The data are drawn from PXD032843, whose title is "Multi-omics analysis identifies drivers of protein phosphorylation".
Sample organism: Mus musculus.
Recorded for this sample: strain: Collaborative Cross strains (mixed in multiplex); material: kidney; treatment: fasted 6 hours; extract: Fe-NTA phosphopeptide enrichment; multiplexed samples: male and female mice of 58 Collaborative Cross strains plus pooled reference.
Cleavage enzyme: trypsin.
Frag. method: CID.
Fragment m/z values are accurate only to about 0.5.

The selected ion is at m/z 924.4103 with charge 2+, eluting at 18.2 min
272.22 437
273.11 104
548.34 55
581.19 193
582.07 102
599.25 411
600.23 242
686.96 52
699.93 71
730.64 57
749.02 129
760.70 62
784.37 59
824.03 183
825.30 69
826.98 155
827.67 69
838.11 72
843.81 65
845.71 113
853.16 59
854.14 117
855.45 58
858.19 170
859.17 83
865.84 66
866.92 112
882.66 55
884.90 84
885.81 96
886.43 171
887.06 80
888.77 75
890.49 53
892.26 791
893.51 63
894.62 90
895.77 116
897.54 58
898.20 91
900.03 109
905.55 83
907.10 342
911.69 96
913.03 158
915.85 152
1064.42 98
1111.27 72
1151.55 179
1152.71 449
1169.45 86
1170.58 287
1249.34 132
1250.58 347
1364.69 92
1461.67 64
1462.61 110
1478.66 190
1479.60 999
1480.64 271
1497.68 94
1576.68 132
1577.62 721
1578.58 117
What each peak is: 272.22 y(2) +PR; 599.25 y(5) +PDD; 858.19 b(4); 1249.34 b(7) +LYD; 1461.67 b(9) +PD; 1576.68 b(10) +D; 581.19 y(5)-H2O; 1151.55 b(7)-H3PO4; 1478.66 b(10)-H3PO4; 859.17 b(4) isotope
Ranking:
- (tmtpro)-S(ph)RDDLYDPDDPR - highly likely
Modifications: a TMTpro tag on the N-terminus and phosphorylation on S1; Elemental formula: C68[13C]7H116N19[15N]2O31P; Precursor mass error: +0.1 ppm; Share of listed intensity explained: 19%; Backbone bonds with an ion: 4 of 11; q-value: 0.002; From protein: Lipolysis-stimulated lipoprotein receptor (Lsr, Q99KG5); Organism: Mus musculus; Residues the ladder does not order: S1-D4, L5-D7, P8-D9, P11-R12